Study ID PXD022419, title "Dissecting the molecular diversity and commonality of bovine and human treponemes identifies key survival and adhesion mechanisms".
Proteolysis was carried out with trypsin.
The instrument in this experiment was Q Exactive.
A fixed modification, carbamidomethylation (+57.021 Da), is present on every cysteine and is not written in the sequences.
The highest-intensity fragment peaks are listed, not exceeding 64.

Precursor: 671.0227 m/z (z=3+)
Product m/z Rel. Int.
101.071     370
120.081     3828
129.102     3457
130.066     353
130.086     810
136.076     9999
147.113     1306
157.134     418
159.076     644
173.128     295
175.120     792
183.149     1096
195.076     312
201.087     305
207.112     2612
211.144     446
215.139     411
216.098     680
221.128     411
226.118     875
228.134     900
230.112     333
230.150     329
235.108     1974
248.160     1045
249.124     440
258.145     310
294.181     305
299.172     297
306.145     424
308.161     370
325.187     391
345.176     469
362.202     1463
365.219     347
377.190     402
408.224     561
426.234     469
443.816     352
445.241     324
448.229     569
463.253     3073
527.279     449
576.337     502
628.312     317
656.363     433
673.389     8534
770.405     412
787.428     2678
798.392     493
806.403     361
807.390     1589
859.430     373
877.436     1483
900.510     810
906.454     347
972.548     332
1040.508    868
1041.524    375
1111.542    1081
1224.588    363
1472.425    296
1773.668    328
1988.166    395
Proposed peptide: DKTGVFTGAYAINPLTNTK (0.98)
Elemental formula: C90H143N23O29
Calculated monoisotopic mass: 2010.0422 Da
Cleavages seen: 12 of 18
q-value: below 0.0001
From protein: Leucine--tRNA ligase (leuS, A0AAE6M7K1)
Order not shown by the fragments: D1-T3, G4-G8
Fragment annotation:
120.081  immonium F
129.102  y(1)-H2O
130.086  y(1)-NH3
136.076  immonium Y
147.113  y(1)
159.076  internal-TG
183.149  internal-PL-CO
207.112  internal-AY-CO
211.144  internal-PL
215.139  internal-LT
216.098  internal-TN
221.128  internal-FT-CO
226.118  b(2)-H2O
228.134  internal-IN
230.112  internal-TGA
230.150  y(2)-H2O
235.108  internal-AY
248.160  y(2)
249.124  internal-FT
258.145  internal-TGV
299.172  internal-AIN
306.145  internal-FTG
325.187  internal-INP
345.176  b(3)
362.202  y(3)
426.234  internal-NPLT
445.241  y(4)-H2O
463.253  y(4)
527.279  internal-PLTNT
576.337  y(5)
656.363  y(6)-NH3
673.389  y(6)
770.405  y(7)-NH3
787.428  y(7)
806.403  b(8)
859.430  b(9)-H2O
877.436  b(9)
900.510  y(8)
1040.508  b(10)
1111.542  b(11)